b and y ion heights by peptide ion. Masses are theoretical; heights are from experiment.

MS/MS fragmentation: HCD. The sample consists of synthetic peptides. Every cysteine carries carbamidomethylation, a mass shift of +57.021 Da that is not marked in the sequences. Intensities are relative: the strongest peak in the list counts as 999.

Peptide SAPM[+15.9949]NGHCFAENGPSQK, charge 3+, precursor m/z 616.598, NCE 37
147.113 290 y1
159.076 929 b2
275.171 230 y2
362.203 200 y3
459.256 579 y4
516.278 949 y5
630.321 839 y6
637.783 170 y11++
666.294 130 y12++
723.315 320 y13++
759.363 589 y7
796.833 240 y14++
830.400 999 y8
845.359 390 y15++
977.469 619 y9
1137.499 509 y10
1274.558 70 y11
1331.580 90 y12
1445.623 90 y13

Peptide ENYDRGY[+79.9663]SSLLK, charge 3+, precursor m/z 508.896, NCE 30
147.113 500 y1
244.093 100 b2
260.197 330 y2
373.281 80 y3
460.313 110 y4
502.252 430 y8++
547.345 330 y5
559.766 829 y9++
641.297 999 y10++
689.787 70 b11++
698.319 200 y11++
790.375 50 y6
847.396 90 y7

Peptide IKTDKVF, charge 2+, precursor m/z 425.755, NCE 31
166.086 999 y1
242.186 310 b2
265.155 170 y2
369.213 529 y6++
393.250 150 y3
458.261 110 b4
508.277 200 y4
586.356 140 b5
609.324 609 y5
685.424 110 b6
737.419 500 y6

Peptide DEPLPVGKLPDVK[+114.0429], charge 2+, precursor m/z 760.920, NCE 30
245.077 250 b2
261.156 240 y1
342.130 450 b3
360.224 90 y2
455.214 50 b4
533.816 470 y9++
572.304 430 y4
638.885 70 y11++
685.388 80 y5
870.504 210 y7
949.535 90 b9
969.573 60 y8
1066.625 999 y9
1161.615 30 b11
1179.710 40 y10
1260.683 50 b12